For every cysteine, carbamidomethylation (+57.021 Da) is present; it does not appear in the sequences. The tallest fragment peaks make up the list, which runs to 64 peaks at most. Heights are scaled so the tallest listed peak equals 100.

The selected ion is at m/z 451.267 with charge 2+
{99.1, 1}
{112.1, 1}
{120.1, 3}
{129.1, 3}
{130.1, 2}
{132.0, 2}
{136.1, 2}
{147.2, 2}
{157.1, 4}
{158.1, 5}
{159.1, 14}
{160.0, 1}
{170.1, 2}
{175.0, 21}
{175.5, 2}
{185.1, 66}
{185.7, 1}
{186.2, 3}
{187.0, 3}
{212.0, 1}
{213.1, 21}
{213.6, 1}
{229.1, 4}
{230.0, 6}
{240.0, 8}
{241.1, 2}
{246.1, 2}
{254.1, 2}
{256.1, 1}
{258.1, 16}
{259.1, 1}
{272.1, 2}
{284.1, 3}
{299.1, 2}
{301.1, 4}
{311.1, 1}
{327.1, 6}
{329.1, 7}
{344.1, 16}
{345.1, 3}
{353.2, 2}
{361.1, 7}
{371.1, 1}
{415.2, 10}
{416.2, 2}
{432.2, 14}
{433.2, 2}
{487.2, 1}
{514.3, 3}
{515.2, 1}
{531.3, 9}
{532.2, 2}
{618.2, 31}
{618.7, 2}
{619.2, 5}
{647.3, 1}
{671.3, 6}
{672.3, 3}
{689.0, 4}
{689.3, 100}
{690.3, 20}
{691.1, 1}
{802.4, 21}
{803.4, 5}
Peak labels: 175.0 -> y1 | 361.1 -> y2 | 432.2 -> y3 | 531.3 -> y4 | 618.2 -> y5 | 689.3 -> y6 | 802.4 -> y7 | 213.1 -> b2 | 284.1 -> b3 | 157.1 -> y1-H2O | 158.1 -> y1-NH3 | 344.1 -> y2-NH3 | 415.2 -> y3-NH3 | 514.3 -> y4-NH3 | 671.3 -> y6-H2O | 185.1 -> a2 | 159.1 -> imm(W) | 416.2 -> y3-NH3 13C | 433.2 -> y3 13C | 532.2 -> y4 13C | 690.3 -> y6 13C | 803.4 -> y7 13C
Putative peptide: VLASVAWR - 99%
PTMs: none
Formula: C42H68N12O10
Theoretical neutral mass: 900.5181 Da
Order not fixed by the main ion series: none

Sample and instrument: For digestion, trypsin was used. Precursor fragmentation: HCD. Low-resolution MS/MS; allow 0.5 m/z on fragment masses.